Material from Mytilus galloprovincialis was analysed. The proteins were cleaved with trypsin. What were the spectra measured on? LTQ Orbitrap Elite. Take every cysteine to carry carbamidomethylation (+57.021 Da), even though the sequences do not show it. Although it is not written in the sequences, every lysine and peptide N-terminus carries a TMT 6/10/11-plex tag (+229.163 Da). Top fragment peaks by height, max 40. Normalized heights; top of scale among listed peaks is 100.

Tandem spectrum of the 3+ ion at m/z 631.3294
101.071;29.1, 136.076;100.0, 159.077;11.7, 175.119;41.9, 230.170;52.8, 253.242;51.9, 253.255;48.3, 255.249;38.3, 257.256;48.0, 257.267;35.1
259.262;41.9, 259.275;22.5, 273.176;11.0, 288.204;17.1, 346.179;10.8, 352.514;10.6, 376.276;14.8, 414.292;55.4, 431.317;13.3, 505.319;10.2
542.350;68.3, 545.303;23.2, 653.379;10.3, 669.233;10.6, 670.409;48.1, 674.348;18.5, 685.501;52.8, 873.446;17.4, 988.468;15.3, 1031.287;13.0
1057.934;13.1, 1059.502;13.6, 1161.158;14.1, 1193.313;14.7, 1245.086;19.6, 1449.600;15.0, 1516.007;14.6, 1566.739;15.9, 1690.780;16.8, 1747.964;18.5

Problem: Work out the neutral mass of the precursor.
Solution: A neutral mass of 1890.966 Da follows from (m/z − 1.00728) × 3.

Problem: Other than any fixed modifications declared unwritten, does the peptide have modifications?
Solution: No modifications to list.

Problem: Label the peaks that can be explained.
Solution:
- 175.119: y1
- 545.303: y4
- 674.348: y5
- 873.446: y7
- 988.468: y8
- 1059.502: y9
- 414.292: b2
- 542.350: b3
- 670.409: b4
- 653.379: b4-NH3
- 101.071: imm. Q
- 136.076: imm. Y
- 230.170: tag ion

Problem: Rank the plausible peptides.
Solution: {"LAQQYADAQEEIQR": "99%"}